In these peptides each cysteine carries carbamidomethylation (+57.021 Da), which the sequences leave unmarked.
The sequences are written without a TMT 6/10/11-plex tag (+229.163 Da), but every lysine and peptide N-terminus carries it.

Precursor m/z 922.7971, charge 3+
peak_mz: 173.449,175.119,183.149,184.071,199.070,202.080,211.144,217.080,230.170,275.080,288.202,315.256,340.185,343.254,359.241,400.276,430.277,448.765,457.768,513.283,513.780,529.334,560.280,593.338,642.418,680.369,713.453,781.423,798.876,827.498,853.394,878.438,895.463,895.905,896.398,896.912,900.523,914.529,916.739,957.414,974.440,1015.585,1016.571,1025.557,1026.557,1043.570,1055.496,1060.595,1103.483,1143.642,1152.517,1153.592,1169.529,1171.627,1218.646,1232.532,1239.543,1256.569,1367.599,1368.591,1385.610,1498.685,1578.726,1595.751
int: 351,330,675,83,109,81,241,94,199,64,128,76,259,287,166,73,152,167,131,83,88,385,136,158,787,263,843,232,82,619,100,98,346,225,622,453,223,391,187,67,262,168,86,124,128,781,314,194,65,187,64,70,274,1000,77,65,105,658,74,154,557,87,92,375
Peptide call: LWLANSEQPIESNCNTSYAALR
Confidence: 0.99
Modified residues: only the fixed ones | Molecular formula: C117[13C]4H189N32[15N]O39S | Calculated monoisotopic mass: 2765.3646 Da | Precursor mass error: +1.8 ppm | Intensity explained: 76% | Observed mass: 2765.369 Da | Order not shown by the fragments: none
Peaks accounted for: y1 +R = 175.119 | y2 +L = 288.202 | y3 +A = 359.241 | y4 +A = 430.277 | y5 +Y = 593.338 | y6 +S = 680.369 | y7 +T = 781.423 | y8 +N = 895.463 | y9 +C = 1055.496 | y10 +N = 1169.529 | y11 +S = 1256.569 | y12 +E = 1385.610 | y13 +I = 1498.685 | y14 +P = 1595.751 | b1 +L = 343.254 | b2 +W = 529.334 | b3 +L = 642.418 | b4 +A = 713.453 | b5 +N = 827.498 | b6 +S = 914.529 | b7 +E = 1043.570 | b8 +Q = 1171.627 | y8-NH3 = 878.438 | y10-NH3 = 1152.517 | y11-NH3 = 1239.543 | y12-H2O = 1367.599 | y12-NH3 = 1368.591 | y14-NH3 = 1578.726 | y15-H2O²⁺ = 853.394 | b7-H2O = 1025.557 | b7-NH3 = 1026.557 | a1 = 315.256 | a8 = 1143.642 | internal PI-CO = 183.149 | internal NS-H2O = 184.071 | internal SE-H2O = 199.070 | internal NS = 202.080 | internal PI = 211.144 | internal SE = 217.080 | internal NC = 275.080 | internal PIE = 340.185 | tag ion = 230.170

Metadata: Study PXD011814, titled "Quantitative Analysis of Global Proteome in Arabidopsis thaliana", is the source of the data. The sample was prepared from Arabidopsis thaliana. Protease used: trypsin. Mass spectrometer Q Exactive, fragmentation HCD.